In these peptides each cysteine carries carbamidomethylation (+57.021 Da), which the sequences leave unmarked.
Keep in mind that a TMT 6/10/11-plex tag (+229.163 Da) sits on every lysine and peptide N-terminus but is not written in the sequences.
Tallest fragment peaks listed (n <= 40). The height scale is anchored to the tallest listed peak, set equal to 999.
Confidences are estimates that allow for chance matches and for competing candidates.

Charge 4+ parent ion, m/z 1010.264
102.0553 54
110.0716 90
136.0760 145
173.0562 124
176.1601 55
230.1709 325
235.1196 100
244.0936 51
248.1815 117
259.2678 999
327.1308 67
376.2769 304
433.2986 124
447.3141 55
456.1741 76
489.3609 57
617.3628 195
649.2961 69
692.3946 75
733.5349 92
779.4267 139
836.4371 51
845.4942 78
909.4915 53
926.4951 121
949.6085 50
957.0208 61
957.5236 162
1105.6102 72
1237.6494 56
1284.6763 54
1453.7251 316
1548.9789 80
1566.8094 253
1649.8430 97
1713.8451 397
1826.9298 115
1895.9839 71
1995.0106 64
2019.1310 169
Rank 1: AKYEDGDTDLM(ox)IPAIVTDEEYATISDM(ox)AIK [90%]
PTMs: oxidation on M11 and oxidation on M27 | Matched intensity: 41% | Cleavages seen: 9 of 29 | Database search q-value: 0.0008 | Measured neutral mass: 4037.027 Da | Stretches of unproven order: A1-D7, T8-D9, P13-A14, I15-I24, S25-A28
Peak labels: b11+ at 1713.8451, tag ion at 230.1709, b9+ at 1453.7251, y1+ at 376.2769, b10+ at 1566.8094, Imm-Y at 136.0760, b12+ at 1826.9298, b11-CH4SO+ at 1649.8430, y6-CH4SO+ at 845.4942, b14+ at 1995.0106, y2+ at 489.3609, b7+ at 1237.6494, Imm-E at 102.0553, y6+ at 909.4915

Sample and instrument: Species sampled: Bacillus subtilis PY79. Sample conditions: strain: PY79; material: mature spores; extract: high pH reversed-phase peptide fraction; fraction: 4. Cleavage enzyme: trypsin. Mass spectrometer: Orbitrap Fusion.